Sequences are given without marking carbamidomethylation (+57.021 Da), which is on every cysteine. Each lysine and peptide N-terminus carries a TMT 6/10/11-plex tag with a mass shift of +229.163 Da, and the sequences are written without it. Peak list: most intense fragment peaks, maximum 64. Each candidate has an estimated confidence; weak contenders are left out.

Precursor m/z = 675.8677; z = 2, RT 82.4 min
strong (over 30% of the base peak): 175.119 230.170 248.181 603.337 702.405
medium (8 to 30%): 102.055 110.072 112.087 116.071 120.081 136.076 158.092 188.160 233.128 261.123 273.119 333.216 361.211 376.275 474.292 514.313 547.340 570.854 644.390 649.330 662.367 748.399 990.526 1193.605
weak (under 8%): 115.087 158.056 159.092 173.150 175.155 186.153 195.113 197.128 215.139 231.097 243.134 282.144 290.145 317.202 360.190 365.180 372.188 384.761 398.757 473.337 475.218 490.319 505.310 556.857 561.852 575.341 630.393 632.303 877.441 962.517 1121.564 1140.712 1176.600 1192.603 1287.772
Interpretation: MLEVPYVDR
Assignment confidence: 0.99
Modifications: only the fixed ones | Molecular formula: C58[13C]4H100N13[15N]O17S | Monoisotopic mass: 1349.7216 Da | Precursor mass error: -0.6 ppm | Intensity explained: 52% | Bonds covered: 7 of 8 | Stretches of unproven order: P5-Y6
Fragment ions:
  102.055 imm(E)
  112.087 imm(R-NH3)
  136.076 imm(Y)
  158.092 y1-NH3
  175.119 y1
  230.170 intact tag
  273.119 y2-NH3
  290.145 y2
  333.216 a1
  360.190 internal VPY
  361.211 b1
  372.188 y3-NH3
  474.292 b2
  475.218 internal PYVD
  575.341 a3
  603.337 b3
  632.303 y5-NH3
  649.330 y5
  702.405 b4
  748.399 y6
  877.441 y7
  962.517 b6
  990.526 y8

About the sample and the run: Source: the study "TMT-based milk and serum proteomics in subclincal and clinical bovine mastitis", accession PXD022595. The biological material was derived from Bos taurus. Recorded for this sample: material: serum. enzyme=trypsin. Mass spectrometer used: Q Exactive.